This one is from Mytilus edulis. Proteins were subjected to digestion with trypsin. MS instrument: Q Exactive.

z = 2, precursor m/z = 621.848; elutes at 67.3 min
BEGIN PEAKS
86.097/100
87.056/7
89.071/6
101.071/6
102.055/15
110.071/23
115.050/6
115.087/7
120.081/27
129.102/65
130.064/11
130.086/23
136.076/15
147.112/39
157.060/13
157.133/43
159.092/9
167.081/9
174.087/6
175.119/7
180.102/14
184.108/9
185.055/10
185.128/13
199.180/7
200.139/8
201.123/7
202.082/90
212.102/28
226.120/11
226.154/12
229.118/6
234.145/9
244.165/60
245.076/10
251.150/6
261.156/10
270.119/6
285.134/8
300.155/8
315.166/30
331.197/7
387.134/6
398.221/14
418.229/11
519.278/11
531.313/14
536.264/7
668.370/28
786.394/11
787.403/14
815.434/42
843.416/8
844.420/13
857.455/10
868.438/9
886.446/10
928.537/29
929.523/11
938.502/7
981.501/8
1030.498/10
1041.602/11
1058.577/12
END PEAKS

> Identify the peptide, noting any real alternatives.
SNILFHLSSPK, 99%

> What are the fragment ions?
86.097 immonium L/I | 87.056 immonium N | 110.071 immonium H | 120.081 immonium F | 129.102 y1-18 | 130.086 y1-17 | 147.112 y1 | 174.087 a2 | 185.055 b2-17 | 201.123 int. LS | 202.082 b2 | 226.154 y2-18 | 244.165 y2 | 251.150 int. HL | 285.134 int. FH | 315.166 b3 | 331.197 y3 | 398.221 int. LFH | 418.229 y4 | 531.313 y5 | 668.370 y6 | 815.434 y7 | 1041.602 y9

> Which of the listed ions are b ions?
b2 and b3.

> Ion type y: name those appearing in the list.
y1, y2, y3, y4, y5, y6, y7 and y9.